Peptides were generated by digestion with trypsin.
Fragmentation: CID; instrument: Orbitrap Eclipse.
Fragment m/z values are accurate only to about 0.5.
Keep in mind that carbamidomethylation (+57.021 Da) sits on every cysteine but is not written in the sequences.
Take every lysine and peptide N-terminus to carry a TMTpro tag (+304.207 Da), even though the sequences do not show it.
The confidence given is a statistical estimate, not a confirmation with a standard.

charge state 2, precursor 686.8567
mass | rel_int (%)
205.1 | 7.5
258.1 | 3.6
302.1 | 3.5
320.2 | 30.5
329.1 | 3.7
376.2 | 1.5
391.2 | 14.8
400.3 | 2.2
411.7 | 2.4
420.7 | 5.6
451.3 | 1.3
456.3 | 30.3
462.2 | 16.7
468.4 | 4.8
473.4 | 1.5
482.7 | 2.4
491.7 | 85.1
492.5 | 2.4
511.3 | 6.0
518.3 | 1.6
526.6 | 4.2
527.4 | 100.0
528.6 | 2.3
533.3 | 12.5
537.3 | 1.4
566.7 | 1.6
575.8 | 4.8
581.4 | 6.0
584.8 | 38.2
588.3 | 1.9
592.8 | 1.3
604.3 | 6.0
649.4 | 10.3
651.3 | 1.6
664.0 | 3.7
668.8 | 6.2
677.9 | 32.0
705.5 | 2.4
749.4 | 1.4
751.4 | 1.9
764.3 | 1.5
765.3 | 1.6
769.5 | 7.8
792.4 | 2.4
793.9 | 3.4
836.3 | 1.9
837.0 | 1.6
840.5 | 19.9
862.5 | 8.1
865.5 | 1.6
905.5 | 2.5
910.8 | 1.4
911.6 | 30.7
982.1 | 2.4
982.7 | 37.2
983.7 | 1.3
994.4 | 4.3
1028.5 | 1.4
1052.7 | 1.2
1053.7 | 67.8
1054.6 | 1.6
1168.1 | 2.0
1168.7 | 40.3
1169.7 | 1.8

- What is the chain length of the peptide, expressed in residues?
  10 residues.

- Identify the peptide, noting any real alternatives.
  YLSTAAAADW
Reliability: 99%

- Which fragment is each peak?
  - b8, 1053.7
- b9, 1168.7
- b7, 982.7
- prec-H2O^2+, 677.9
- b6, 911.6
- y2, 320.2
- b5, 840.5
- y4, 462.2
- y3, 391.2
- y5, 533.3
- b4, 769.5
- y1, 205.1
- y6, 604.3
- b2, 581.4
- b1, 468.4
- y2-H2O, 302.1
- y9, 905.5
- y7, 705.5
- y8, 792.4
- b9 iso1, 1169.7
- b8 iso1, 1054.6
- b7 iso1, 983.7

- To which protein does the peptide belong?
  Phosphate-binding protein (pstS, A0A5P2ATI4), residues 212 to 221.

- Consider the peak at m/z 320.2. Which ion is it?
  The peak at m/z 320.2 is the ion y2, which here means the last 2 residues (DW), charge 1+.

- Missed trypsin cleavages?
  Count: 0.